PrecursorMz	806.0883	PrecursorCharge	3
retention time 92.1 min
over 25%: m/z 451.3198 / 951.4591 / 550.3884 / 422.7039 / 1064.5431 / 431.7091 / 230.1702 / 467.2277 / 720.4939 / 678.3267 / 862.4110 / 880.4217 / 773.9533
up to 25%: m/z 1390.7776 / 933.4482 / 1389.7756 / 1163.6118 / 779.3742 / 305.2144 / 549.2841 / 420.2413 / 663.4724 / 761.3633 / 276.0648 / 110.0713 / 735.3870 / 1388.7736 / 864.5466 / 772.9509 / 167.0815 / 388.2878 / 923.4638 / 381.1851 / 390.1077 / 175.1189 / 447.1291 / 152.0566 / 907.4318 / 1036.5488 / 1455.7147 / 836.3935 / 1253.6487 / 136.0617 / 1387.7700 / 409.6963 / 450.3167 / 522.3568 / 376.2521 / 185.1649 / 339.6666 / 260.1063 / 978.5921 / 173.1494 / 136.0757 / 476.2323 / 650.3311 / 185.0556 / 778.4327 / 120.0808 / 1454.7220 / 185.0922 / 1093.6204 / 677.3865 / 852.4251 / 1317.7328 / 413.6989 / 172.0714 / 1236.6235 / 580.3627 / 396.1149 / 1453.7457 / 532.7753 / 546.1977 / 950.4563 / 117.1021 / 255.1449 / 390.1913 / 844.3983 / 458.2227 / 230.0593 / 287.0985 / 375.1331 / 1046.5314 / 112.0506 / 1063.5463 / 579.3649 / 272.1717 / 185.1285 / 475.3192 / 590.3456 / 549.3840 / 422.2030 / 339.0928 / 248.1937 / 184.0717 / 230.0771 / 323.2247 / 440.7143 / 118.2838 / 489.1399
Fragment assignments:
mz,ion
172.07,int(NG)
185.13,int(AL)
230.08,int(DN)
260.11,int(VC(cam))
276.06,int(C(cam)D)
287.10,int(DNG)
305.21,tag ion
375.13,int(VC(cam)D)
390.11,int(C(cam)DN)
447.13,int(C(cam)DNG)
451.32,y1
549.28,b2
550.39,y2
650.33,a3
663.47,y3
678.33,b3
720.49,y4
761.36,b4-H2O
779.37,b4
852.43,a5
862.41,b5-H2O
864.55,y6
880.42,b5
923.46,a6
933.45,b6-H2O
951.46,b6
978.59,y7
1036.55,a7
1046.53,b7-H2O
1064.54,b7
1093.62,y8
1163.61,b8
1236.62,y9-NH3
1253.65,y9
Matches:
#1 (tmtpro)-EDETTALVC(cam)DNGSGLVK(tmtpro) - 98%
PTMs: a TMTpro tag on the N-terminus, carbamidomethylation on C9 and a TMTpro tag on K17
Elemental formula: C89[13C]14H172N22[15N]4O37S
Calculated mass: 2415.2449 Da
Backbone bonds with an ion: 14 of 16
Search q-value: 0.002
Residues whose order the peaks leave open: E1-D2, G12-S13

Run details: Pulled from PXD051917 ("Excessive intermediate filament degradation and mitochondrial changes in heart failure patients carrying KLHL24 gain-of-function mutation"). Sample from Homo sapiens. Peptides were produced with trypsin as the protease. Fragmentation by HCD; spectra measured on Orbitrap Exploris 480.